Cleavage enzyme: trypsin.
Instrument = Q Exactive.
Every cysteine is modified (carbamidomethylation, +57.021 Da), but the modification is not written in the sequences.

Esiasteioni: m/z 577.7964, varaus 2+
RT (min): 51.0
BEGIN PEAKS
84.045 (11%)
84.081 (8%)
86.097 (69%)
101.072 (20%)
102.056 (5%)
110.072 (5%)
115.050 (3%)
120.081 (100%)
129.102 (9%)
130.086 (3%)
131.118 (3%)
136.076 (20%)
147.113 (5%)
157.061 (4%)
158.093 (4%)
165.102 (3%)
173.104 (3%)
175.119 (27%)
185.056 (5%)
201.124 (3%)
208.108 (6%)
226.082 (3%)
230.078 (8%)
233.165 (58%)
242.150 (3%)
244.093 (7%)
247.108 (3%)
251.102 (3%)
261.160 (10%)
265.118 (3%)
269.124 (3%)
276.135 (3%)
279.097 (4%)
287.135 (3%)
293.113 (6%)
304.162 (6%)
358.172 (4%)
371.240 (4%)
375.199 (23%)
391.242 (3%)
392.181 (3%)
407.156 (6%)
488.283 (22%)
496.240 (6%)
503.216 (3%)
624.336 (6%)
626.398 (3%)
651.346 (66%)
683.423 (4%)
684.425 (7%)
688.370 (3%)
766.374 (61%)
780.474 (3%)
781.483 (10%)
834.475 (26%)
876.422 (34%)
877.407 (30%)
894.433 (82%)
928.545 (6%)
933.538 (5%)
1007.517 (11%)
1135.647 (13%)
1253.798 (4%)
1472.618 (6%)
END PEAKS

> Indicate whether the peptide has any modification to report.
The answer is no.

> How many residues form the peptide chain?
Length: 9 residues.

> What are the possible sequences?
FLQDYLAER (0.99)

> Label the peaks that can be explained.
84.045 Imm-E-H2O
86.097 Imm-L/I
101.072 Imm-Q
102.056 Imm-E
120.081 Imm-F
136.076 Imm-Y
158.093 y1-NH3
175.119 y1
233.165 a2
242.150 int LQ
244.093 int QD
251.102 int DY-CO
261.160 b2
279.097 int DY
287.135 y2-NH3
304.162 y2
358.172 y3-NH3
375.199 y3
392.181 int DYL
407.156 int QDY
488.283 y4
651.346 y5
766.374 y6
876.422 y7-H2O
877.407 y7-NH3
894.433 y7
1007.517 y8